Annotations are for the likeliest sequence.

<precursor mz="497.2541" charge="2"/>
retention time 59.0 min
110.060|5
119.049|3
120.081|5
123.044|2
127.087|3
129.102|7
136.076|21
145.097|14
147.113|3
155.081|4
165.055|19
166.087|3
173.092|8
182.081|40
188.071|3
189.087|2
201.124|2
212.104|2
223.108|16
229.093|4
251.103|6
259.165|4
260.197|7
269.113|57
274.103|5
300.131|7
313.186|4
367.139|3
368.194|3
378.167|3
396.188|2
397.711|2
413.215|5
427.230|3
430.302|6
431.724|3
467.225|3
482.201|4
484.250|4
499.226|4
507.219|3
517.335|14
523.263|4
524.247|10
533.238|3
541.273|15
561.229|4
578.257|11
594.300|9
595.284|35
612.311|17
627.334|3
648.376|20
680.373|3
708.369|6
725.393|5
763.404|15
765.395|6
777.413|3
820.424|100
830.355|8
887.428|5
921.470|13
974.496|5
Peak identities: 136.076 is imm. Y, 182.081 is y1, 251.103 is y2-H2O, 269.113 is y2, 300.131 is NNA internal, 313.186 is b3, 413.215 is AINN internal, 427.230 is b4, 523.263 is b5-H2O, 524.247 is b5-NH3, 541.273 is b5, 594.300 is b6-H2O, 595.284 is b6-NH3, 612.311 is b6, 708.369 is b7-NH3, 725.393 is b7
Call: QAINNAISY [99%]
Mods: none; Formula: C43H68N12O15; Precursor mass error: +0.9 ppm; Matched intensity: 39%; Bonds covered: 6 of 8; Protein match: Zinc finger protein Aiolos (IKZF3, Q9UKT9); Species: Homo sapiens
Looks chimeric with: ATGDMSGLLK/2 at m/z 496.76, with 147.113 is y1, 173.092 is b2, 260.197 is y2, 430.302 is y4, 517.335 is y5, 648.376 is y6, 763.404 is y7, 820.424 is y8, 921.470 is y9

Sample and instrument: The sample was taken from Homo sapiens. Recorded for this sample: material: primary tumor tissue (sigmoid colon); clinical group: colon adenocarcinoma; extract: HLA class I peptides (W6/32 immunoprecipitation). The workflow contained no protease digestion step. Instrument for these spectra: Orbitrap Ascend.